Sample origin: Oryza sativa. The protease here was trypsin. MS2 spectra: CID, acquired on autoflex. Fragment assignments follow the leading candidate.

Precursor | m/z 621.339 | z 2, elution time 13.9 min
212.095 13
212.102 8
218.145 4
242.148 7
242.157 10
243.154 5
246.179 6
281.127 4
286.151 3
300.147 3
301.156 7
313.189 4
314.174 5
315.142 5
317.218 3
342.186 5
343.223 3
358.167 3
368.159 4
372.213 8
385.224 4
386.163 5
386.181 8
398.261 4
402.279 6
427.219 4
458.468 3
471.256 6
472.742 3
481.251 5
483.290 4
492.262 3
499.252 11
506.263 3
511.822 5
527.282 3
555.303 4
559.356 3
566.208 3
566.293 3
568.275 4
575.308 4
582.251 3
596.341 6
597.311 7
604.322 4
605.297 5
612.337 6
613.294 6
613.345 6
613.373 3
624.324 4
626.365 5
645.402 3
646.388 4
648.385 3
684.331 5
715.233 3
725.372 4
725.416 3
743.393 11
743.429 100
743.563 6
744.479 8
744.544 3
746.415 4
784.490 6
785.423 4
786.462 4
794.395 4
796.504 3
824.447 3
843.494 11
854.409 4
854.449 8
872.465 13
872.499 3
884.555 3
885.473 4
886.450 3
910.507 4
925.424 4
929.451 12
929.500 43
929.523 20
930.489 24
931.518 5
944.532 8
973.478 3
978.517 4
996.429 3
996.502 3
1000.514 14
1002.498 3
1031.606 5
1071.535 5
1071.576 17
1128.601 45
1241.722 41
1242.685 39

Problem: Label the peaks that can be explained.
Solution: y2 246.179; y3 317.218; y6 646.388; y7 743.429; y7++ 372.213; y8 872.465; y9 929.500; y10 1000.514; y11 1071.576; y12 1128.601; b3 242.148; b4 313.189; b6 499.252; b11 996.502; y7-H2O 725.416; y8-H2O 854.449; y10-NH3++ 492.262; y11-H2O++ 527.282; a6 471.256; precursor-H2O++ 612.337; internal PSEL 427.219

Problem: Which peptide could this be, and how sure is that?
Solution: IGAAGEPSELAVK 99%

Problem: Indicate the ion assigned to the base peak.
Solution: m/z 743.429 corresponds to y7, i.e. the last 7 residues (PSELAVK), charge 1+.

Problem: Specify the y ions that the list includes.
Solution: y2, y3, y6, y7, y8, y9, y10, y11 and y12.

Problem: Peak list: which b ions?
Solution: b3, b4, b6 and b11.

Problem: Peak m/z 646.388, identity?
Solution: It is y6 at m/z 646.388: the last 6 residues (SELAVK), charge 1+.